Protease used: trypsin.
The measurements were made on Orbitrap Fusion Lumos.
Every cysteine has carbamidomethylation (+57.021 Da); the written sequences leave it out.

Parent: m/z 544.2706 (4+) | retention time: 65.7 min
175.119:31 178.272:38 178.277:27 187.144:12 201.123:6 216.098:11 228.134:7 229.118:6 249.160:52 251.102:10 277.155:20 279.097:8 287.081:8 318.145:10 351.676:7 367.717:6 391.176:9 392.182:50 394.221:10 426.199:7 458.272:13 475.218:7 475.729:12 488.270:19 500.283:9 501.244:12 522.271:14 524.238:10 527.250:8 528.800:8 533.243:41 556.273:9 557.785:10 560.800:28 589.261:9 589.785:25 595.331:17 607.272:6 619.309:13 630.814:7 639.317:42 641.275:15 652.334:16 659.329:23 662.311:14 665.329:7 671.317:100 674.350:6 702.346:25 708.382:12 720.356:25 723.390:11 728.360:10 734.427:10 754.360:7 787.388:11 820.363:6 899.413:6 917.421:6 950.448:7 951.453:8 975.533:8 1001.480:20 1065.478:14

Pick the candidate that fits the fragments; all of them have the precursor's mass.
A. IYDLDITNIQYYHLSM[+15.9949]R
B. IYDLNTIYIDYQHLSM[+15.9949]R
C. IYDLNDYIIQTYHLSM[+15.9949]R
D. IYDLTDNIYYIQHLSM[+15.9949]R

B, IYDLNTIYIDYQHLSM[+15.9949]R. b and y ions matched to peaks: 5 for A, 14 for B, 6 for C and 6 for D.

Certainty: 0.99
Assigned peaks: 671.32 -> y10(2+) | 249.16 -> a2 | 392.18 -> b3 | 639.32 -> y10-64(2+) | 533.24 -> y8(2+) | 175.12 -> y1 | 702.35 -> b6-18 | 589.79 -> y9(2+) | 720.36 -> b6 | 659.33 -> y5 | 277.16 -> b2 | 1001.48 -> y8-64 | 595.33 -> y5-64 | 522.27 -> y4 | 1065.48 -> y8 | 662.31 -> y10-18(2+) | 619.31 -> b5 | 458.27 -> y4-64 | 475.73 -> y7(2+) | 501.24 -> y8-64(2+) | 787.39 -> y6 | 216.10 -> internal-NT | 723.39 -> y6-64 | 557.79 -> y9-64(2+) | 251.10 -> internal-YD-28 | 524.24 -> y8-18(2+) | 391.18 -> y3-18 | 279.10 -> internal-YD | 228.13 -> internal-LN | 950.45 -> y7 | 229.12 -> internal-DL | 201.12 -> internal-LS